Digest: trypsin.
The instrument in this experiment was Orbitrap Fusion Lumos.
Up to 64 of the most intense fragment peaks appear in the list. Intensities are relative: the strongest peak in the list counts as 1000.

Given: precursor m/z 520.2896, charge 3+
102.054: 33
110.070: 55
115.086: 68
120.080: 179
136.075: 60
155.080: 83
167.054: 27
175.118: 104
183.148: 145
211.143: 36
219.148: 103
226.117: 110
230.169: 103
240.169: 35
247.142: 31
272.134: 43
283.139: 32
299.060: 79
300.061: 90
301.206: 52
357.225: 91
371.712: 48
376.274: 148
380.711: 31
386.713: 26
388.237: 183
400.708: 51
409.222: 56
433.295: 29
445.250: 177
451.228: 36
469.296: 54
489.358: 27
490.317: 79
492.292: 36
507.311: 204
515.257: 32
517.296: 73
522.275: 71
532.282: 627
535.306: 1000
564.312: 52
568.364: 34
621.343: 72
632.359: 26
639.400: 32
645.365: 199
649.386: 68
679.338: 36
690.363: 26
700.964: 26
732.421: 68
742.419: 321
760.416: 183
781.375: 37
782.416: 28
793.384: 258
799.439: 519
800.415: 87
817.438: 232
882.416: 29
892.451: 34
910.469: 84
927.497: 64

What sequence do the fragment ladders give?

The precursor's neutral mass is 1557.847 Da, given m/z 520.2896 and charge 3+.

From the C-terminus, the y series, with water plus one proton (19.018) as its origin:
y1 175.118: +156.100 = R
y(n) 445.250: +270.132 = a gap that fits N + R (order open)
y(n) 532.282: +87.032 = S
y(n) 645.365: +113.083 = L/I
y(n) 742.419: +97.054 = P
y(n) 799.439: +57.020 = G
y(n) 927.497: +128.058 = Q
Gap from the last y ion to MH+: 631.36 = a stretch that the mass alone does not identify

We read the b series from the N-terminus, starting from a proton (1.007):
b1 301.206: +300.199 = A with the terminal +229.16
b2 388.237: +87.031 = S
b3 535.306: +147.069 = F
b4 632.359: +97.053 = P
b5 760.416: +128.057 = Q
b6 817.438: +57.022 = G

That gives [TMT6plex]-ASFPQGPLS[gap 270.132]R; these steps do not settle the rest. L is written for L/I.

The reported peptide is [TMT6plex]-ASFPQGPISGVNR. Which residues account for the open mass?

270.132 = GVN (calculated 270.133)
Its calculated mass is 1557.847 Da, and the precursor gives 1557.847.

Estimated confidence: 99%
Peaks accounted for:
535.31 → b3
532.28 → y5
799.44 → y8
742.42 → y7
817.44 → b6
507.31 → a3
645.37 → y6
388.24 → b2
760.42 → b5
120.08 → imm(F)
445.25 → y4
183.15 → internal PI-CO
226.12 → internal PQ
175.12 → y1
230.17 → cleaved tag
800.42 → b6-NH3
910.47 → y9-NH3
155.08 → internal GP
517.30 → b3-H2O
732.42 → a5
927.50 → y9
301.21 → b1
371.71 → y7 2+
272.13 → y2-NH3
211.14 → internal PI
515.26 → y5-NH3
283.14 → internal PQG
782.42 → y8-NH3
632.36 → b4